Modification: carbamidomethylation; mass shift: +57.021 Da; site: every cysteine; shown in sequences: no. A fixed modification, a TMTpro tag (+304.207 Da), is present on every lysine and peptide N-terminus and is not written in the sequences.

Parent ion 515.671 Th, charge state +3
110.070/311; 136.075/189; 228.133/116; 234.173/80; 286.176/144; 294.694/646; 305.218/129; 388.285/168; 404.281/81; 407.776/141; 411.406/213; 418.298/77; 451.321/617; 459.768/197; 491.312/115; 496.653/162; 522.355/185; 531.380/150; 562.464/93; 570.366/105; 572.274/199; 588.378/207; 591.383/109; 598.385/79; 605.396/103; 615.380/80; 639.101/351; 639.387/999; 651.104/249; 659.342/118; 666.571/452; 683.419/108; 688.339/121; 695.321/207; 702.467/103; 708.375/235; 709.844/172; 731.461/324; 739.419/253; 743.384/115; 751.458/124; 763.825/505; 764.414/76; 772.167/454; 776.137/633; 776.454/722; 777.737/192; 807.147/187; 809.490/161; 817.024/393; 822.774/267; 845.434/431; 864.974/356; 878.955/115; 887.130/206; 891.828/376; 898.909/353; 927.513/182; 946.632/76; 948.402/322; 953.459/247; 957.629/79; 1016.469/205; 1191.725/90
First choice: DVLVLLHK (confidence 50%)
Neutral mass: 1543.991 Da
Identified fragments: 451.321: y1, 588.378: y2, 294.694: y2^2, 407.776: y4^2, 731.461: b4, 957.629: b6, 570.366: y2-18, 286.176: y2-17^2, 491.312: a2, 110.070: immonium H

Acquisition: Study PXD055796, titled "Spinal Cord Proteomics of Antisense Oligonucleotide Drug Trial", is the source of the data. The specimen is from Homo sapiens. The sample: run type: fraction series; material: spinal cord tissue; extract: high-pH reversed-phase peptide fraction; fraction: 28. Protease used: trypsin. Instrument = Orbitrap Astral; fragmentation = HCD.